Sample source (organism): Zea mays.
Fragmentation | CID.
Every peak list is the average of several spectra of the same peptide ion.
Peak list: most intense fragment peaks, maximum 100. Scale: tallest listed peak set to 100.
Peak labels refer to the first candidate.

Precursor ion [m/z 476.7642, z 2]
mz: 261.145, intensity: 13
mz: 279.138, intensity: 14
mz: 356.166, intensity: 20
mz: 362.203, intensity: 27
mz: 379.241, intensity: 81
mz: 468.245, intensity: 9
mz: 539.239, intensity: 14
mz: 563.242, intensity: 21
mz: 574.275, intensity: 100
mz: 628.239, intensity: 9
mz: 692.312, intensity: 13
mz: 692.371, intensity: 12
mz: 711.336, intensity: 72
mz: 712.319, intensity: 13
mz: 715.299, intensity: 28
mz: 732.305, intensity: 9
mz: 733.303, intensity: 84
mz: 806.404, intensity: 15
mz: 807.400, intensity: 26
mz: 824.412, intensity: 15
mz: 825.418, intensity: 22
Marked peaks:
- 261.145: y2 +NK
- 362.203: y3 +T
- 574.275: y5 +PD
- 711.336: y6 +H
- 356.166: y6 2+
- 824.412: y7 +L
- 379.241: b3 +KLH
- 692.371: b6 +PDT
- 806.404: b7 +N
- 279.138: y5-NH3 2+
- 807.400: y7-NH3
- 468.245: precursor-NH3 2+
Assignment: KLHPDTNK (almost certain, 99%)
Modified residues: none
Calculated monoisotopic mass: 951.5138 Da
Share of listed intensity explained: 66%
Bonds covered: 6 of 7
Order taken from the database: P4-D5